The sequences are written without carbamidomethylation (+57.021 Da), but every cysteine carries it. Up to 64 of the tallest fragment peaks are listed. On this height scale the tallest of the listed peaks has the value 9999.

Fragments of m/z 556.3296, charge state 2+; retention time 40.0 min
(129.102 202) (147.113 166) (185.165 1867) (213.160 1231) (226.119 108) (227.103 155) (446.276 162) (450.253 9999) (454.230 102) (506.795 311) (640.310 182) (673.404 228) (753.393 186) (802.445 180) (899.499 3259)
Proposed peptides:
1) VLPEQVWIK - 0.99
Monoisotopic mass: 1110.6437 Da | Mass error: +0.8 ppm | Share of listed intensity explained: 99% | Bond coverage: 6 of 8 | Observed mass: 1110.645 Da
Assigned peaks: y1-H2O at 129.102, y1 at 147.113, a2 at 185.165, b2 at 213.160, internal-PE at 227.103, y3 at 446.276, y7²⁺ at 450.253, internal-PEQV at 454.230, y8²⁺ at 506.795, internal-PEQVW at 640.310, y5 at 673.404, internal-PEQVWI at 753.393, y6 at 802.445, y7 at 899.499

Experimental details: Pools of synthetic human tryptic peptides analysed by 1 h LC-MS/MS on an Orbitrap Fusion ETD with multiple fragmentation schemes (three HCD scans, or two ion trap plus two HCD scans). Frag. method: HCD. No biological sample was used; the peptides were synthesised.